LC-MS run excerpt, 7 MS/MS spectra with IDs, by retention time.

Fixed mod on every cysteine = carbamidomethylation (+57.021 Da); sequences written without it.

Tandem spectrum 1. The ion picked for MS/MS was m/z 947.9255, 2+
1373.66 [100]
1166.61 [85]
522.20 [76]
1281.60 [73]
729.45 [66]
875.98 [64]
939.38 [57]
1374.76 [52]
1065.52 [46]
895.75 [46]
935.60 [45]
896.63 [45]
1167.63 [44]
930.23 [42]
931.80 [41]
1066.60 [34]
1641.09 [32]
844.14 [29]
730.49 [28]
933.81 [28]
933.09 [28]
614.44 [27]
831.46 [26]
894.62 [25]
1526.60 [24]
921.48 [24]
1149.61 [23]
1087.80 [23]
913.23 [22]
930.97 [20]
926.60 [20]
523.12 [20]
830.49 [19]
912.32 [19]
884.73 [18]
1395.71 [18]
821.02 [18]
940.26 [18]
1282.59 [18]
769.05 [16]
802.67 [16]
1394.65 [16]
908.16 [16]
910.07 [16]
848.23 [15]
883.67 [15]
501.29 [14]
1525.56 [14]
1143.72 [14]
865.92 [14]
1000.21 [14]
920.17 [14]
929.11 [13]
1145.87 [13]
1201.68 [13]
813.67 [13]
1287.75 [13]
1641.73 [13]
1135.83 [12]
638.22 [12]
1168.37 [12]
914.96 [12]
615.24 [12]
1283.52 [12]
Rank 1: KAGIMIDTPCNGN[Deamidated]GTCGK, probability 0.98
Assigned peaks: 522.20 -> y5; 1065.52 -> y10; 1166.61 -> y11; 1281.60 -> y12; 1394.65 -> y13; 1525.56 -> y14; 501.29 -> b5; 614.44 -> b6; 729.45 -> b7; 830.49 -> b8; 1201.68 -> b11; 1373.66 -> b13; 939.38 -> precursor-H2O(2+); 523.12 -> y5+i; 730.49 -> b7+i; 1066.60 -> y10+i; 1167.63 -> y11+i; 1282.59 -> y12+i; 1374.76 -> b13+i

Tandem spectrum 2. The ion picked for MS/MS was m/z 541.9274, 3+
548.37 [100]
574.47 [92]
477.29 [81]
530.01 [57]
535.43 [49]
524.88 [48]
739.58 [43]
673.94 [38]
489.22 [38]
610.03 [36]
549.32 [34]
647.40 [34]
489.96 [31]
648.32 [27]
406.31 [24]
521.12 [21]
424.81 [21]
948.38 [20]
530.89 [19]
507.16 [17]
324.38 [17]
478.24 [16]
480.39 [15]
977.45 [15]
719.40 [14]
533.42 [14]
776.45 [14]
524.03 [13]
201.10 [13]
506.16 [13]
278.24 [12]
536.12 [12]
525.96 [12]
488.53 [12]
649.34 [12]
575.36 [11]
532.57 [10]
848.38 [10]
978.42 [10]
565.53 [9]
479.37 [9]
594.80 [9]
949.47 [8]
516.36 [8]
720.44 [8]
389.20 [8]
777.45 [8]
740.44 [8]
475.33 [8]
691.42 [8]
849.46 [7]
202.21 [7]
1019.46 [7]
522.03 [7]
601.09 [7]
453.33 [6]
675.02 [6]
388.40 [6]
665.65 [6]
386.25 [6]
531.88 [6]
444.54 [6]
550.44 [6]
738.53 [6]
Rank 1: KQEN[Deamidated]FAEEVAAQMK, probability 0.85 or KQ[Deamidated]ENFAEEVAAQMK, probability 0.10
Assigned peaks, assuming the first: 278.24 -> y2; 406.31 -> y3; 477.29 -> y4; 548.37 -> y5; 647.40 -> y6; 324.38 -> y6(2+); 776.45 -> y7; 453.33 -> y8(2+); 386.25 -> b3; 719.40 -> b6; 848.38 -> b7; 424.81 -> b7(2+); 977.45 -> b8; 574.47 -> b10(2+); 610.03 -> b11(2+); 673.94 -> b12(2+); 739.58 -> b13(2+); 530.01 -> b9-H2O(2+); 565.53 -> b10-H2O(2+); 691.42 -> a6; 389.20 -> y3-NH3 or y7(2+); 489.22 -> b8(2+) or y9(2+); 536.12 -> precursor-H2O(3+); 478.24 -> y4+i; 549.32 -> y5+i; 720.44 -> b6+i; 777.45 -> y7+i; 978.42 -> b8+i

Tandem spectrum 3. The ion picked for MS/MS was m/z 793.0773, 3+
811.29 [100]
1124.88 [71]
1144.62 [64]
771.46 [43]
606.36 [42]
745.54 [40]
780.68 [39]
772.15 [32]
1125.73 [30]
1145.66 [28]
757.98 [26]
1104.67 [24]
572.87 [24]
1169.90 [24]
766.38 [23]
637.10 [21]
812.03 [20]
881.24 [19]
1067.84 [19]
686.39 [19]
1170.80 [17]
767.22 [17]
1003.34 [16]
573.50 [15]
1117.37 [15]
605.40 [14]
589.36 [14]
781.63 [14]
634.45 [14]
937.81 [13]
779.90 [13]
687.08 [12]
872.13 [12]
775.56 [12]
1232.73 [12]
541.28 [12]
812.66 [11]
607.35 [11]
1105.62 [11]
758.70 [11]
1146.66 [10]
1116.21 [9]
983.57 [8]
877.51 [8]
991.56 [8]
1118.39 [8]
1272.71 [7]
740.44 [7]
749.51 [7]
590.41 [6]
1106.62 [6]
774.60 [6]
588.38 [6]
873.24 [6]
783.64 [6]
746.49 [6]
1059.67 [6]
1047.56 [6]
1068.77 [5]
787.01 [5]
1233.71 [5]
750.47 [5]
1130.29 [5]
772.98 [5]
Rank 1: KNEMINNFIKPGLQDLCVSR picked at isotope +1, probability 0.99
Assigned peaks: 634.45 -> y5; 749.51 -> y6; 877.51 -> y7; 1047.56 -> y9; 1144.62 -> y10; 572.87 -> y10(2+); 1272.71 -> y11; 637.10 -> y11(2+); 881.24 -> y15(2+); 937.81 -> y16(2+); 1003.34 -> y17(2+); 1067.84 -> y18(2+); 1124.88 -> y19(2+); 991.56 -> b8; 1104.67 -> b9; 1232.73 -> b10; 872.13 -> b15(2+) or y15-H2O(2+); 787.01 -> precursor-H2O(3+); 1105.62 -> b9+i; 1145.66 -> y10+i; 1233.71 -> b10+i

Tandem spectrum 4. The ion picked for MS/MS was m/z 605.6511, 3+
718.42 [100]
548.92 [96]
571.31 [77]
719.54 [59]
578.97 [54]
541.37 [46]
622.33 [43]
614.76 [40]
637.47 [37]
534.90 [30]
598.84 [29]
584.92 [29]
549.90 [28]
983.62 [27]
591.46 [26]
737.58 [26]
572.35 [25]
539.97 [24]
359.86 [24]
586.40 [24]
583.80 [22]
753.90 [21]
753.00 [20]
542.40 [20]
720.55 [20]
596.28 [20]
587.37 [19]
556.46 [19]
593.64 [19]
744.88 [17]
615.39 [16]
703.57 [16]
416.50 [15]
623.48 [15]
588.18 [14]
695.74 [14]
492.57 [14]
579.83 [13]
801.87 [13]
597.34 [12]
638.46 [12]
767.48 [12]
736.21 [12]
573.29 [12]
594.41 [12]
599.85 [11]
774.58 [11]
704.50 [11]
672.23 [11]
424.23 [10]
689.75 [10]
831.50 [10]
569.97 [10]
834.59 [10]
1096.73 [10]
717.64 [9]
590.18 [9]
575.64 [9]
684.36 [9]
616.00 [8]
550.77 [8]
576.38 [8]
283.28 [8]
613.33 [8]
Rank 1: KIVSLPDDDLFFNYK picked at isotope +1, probability 0.99
Assigned peaks: 424.23 -> y3; 571.31 -> y4; 718.42 -> y5; 359.86 -> y5(2+); 831.50 -> y6; 416.50 -> y6(2+); 637.47 -> y10(2+); 737.58 -> y12(2+); 541.37 -> b5; 983.62 -> b9; 492.57 -> b9(2+); 1096.73 -> b10; 548.92 -> b10(2+); 622.33 -> b11(2+); 753.00 -> b13(2+); 834.59 -> b14(2+) or y14-H2O(2+); 542.40 -> b5+i; 572.35 -> y4+i; 719.54 -> y5+i

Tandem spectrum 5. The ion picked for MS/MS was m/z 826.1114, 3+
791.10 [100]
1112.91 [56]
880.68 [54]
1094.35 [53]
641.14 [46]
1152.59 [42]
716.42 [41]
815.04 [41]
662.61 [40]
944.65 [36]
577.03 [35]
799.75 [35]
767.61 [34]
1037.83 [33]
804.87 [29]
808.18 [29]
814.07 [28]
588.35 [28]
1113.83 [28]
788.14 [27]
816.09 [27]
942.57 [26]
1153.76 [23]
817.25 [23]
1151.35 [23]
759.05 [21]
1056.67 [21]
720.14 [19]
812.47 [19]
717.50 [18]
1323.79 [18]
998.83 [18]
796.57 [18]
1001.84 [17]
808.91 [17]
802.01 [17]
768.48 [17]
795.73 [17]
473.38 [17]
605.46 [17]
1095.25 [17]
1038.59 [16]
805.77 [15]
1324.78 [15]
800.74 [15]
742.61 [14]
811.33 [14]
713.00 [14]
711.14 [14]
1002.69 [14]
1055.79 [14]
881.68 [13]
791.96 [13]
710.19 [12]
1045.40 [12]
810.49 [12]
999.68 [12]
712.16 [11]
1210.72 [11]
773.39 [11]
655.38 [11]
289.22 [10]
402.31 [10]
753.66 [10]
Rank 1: RPVQTYVMAYNPLIIQDAINR picked at isotope +1, probability 0.99
Assigned peaks: 289.22 -> y2; 402.31 -> y3; 473.38 -> y4; 588.35 -> y5; 716.42 -> y6; 942.57 -> y8; 1055.79 -> y9; 1152.59 -> y10; 577.03 -> y10(2+); 605.46 -> b10(2+); 1323.79 -> b11; 662.61 -> b11(2+); 711.14 -> b12(2+); 767.61 -> b13(2+); 880.68 -> b15(2+); 944.65 -> b16(2+); 1037.83 -> b18(2+); 1094.35 -> b19(2+); 812.47 -> y7-NH3; 815.04 -> b14-H2O(2+); 1151.35 -> b20(2+) or y20-H2O(2+); 717.50 -> y6+i; 1153.76 -> y10+i; 1324.78 -> b11+i

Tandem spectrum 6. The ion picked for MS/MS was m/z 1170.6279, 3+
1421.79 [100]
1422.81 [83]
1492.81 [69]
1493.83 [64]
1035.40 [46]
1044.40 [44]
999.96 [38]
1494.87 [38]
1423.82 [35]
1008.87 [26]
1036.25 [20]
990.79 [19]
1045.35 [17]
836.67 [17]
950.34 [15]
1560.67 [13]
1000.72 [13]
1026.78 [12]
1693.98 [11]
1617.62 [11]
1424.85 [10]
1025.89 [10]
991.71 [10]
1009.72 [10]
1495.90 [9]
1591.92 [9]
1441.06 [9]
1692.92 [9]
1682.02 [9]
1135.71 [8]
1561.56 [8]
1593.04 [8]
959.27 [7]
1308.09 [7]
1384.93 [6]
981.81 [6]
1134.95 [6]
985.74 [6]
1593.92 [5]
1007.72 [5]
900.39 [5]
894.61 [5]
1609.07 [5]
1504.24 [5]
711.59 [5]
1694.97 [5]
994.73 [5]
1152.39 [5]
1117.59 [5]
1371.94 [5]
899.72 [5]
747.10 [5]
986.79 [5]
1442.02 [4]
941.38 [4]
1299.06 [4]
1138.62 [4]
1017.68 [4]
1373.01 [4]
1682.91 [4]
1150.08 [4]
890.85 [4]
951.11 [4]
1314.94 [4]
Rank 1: VGAASEKPSILFLGGTSSLTVAPDAMIQTYIIEK picked at isotope +2, probability 0.90
Assigned peaks: 894.61 -> y7; 1007.72 -> y8; 1138.62 -> y9; 1421.79 -> y12; 711.59 -> y12(2+); 1492.81 -> y13; 747.10 -> y13(2+); 1591.92 -> y14; 1692.92 -> y15; 990.79 -> y18(2+); 1384.93 -> y26(2+); 959.27 -> b20(2+); 1008.87 -> b21(2+); 1044.40 -> b22(2+); 1150.08 -> b24(2+); 1371.94 -> b28(2+); 1560.67 -> b31(2+); 1422.81 -> y12+i; 1493.83 -> y13+i; 1593.04 -> y14+i; 1693.98 -> y15+i

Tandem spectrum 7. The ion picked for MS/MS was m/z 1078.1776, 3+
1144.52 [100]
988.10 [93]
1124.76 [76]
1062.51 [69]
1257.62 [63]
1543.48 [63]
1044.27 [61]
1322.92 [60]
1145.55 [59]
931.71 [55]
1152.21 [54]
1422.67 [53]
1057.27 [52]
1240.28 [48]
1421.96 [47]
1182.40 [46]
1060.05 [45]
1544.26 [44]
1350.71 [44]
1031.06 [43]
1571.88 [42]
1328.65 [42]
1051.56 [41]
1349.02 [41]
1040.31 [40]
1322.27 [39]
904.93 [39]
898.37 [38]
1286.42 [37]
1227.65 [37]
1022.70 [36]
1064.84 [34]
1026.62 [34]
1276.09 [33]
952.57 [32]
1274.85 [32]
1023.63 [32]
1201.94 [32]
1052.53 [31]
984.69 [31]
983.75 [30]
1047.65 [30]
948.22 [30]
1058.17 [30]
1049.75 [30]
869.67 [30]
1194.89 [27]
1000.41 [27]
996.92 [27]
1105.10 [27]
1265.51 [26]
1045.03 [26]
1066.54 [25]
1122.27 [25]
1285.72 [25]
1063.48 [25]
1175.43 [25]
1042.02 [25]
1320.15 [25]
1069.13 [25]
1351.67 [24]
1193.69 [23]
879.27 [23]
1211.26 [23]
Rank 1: LGFLTEGEASNYEHLLEALCDGEFFLEK picked at isotope +1, probability 0.85
Assigned peaks: 869.67 -> y7; 984.69 -> y8; 1144.52 -> y9; 1257.62 -> y10; 1328.65 -> y11; 1057.27 -> y17(2+); 1286.42 -> y22(2+); 1350.71 -> y23(2+); 952.57 -> b17(2+); 988.10 -> b18(2+); 1124.76 -> b20(2+); 1182.40 -> b21(2+); 1349.02 -> b24(2+); 1543.48 -> b27(2+); 1105.10 -> y18-H2O(2+); 1265.51 -> b12-NH3; 1145.55 -> y9+i

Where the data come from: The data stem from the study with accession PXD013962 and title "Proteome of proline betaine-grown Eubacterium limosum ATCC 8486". This sample is of Eubacterium limosum origin. The study asks which enzymes let the human gut acetogen Eubacterium limosum demethylate proline betaine to N-methyl proline. Cells grown on defined medium with proline betaine were profiled by proteomics, and the proteomes were compared with lactate-grown cells to find the proline betaine:tetrahydrofolate methyltransferase system. Anaerobic cultures harvested at OD600 0.45; cryogrinding, RIPA and urea/thiourea lysis, TCA precipitation, trypsin digestion; 2D LC (high-pH C18, 8 fractions, then low-pH C18) on Orbitrap Fusion with CID/ETD ion-trap MS2. Sample conditions: strain: ATCC 8486; material: cells; medium: defined medium with 50 mM proline betaine; treatment: growth substrate proline betaine. The enzyme used for digestion was trypsin. The spectra were recorded on Orbitrap Fusion. Fragment tolerance: 0.5 m/z.